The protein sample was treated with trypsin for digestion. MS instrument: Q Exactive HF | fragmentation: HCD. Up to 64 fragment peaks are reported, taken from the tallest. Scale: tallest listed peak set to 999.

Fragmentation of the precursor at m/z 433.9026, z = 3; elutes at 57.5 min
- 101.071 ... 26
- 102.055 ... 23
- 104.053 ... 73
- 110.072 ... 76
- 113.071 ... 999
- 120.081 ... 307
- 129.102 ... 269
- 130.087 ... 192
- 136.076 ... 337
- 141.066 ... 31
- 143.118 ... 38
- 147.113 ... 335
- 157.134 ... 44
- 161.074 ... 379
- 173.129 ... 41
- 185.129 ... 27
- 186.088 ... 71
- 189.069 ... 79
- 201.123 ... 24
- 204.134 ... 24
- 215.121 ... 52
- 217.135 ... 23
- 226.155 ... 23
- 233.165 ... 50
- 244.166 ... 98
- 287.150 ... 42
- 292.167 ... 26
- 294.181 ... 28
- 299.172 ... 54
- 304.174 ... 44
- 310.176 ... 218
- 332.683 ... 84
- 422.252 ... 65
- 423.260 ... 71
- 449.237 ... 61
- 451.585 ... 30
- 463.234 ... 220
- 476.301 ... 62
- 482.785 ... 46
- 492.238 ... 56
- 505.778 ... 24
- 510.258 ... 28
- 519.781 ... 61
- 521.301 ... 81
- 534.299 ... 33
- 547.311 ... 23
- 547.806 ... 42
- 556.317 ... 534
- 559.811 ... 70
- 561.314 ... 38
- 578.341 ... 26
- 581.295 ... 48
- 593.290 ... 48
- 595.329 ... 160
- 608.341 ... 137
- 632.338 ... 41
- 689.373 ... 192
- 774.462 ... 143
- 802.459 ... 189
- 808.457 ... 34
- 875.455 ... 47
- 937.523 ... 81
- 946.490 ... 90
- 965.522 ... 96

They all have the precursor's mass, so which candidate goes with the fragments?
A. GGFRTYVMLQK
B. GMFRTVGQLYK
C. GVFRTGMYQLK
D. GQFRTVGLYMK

GMFRTVGQLYK, option B.

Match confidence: high
Peak identities:
101.071: immonium Q
104.053: immonium M
120.081: immonium F
129.102: y1-H2O
130.087: y1-NH3
136.076: immonium Y
147.113: y1
161.074: a2
173.129: internal-TV-CO
186.088: internal-GQ
189.069: b2
201.123: internal-TV
292.167: y2-H2O
299.172: internal-GQL
310.176: y2
423.260: y3
482.785: y8++
492.238: b4
547.311: y9-H2O++
547.806: y9-NH3++
556.317: y9++
593.290: b5
608.341: y5
808.457: y7